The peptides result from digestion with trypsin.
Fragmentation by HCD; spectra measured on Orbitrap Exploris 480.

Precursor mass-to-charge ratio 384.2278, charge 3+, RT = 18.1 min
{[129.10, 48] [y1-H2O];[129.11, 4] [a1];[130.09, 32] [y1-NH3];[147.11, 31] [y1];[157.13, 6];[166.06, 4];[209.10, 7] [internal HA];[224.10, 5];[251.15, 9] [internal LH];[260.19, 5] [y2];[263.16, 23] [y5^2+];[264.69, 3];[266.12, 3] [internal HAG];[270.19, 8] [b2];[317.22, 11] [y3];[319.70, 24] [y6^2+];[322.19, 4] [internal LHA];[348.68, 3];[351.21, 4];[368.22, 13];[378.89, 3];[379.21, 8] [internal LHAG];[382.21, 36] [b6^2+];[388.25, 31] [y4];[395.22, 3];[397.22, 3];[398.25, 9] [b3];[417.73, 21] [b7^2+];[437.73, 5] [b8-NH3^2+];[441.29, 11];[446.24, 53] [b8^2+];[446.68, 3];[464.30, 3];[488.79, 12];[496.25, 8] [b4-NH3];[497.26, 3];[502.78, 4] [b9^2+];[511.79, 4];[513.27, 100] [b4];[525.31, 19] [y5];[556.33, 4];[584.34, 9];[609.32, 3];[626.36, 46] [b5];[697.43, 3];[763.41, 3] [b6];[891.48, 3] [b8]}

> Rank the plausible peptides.
RLQDLHAGLK
Confidence in the match: firm, 99%

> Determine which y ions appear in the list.
y1, y2, y3, y4, y5 and y6.

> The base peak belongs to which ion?
m/z 513.27 is assigned as b4, that is, the first 4 residues (RLQD), charge 1+.

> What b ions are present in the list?
b2, b3, b4, b5, b6, b7, b8 and b9.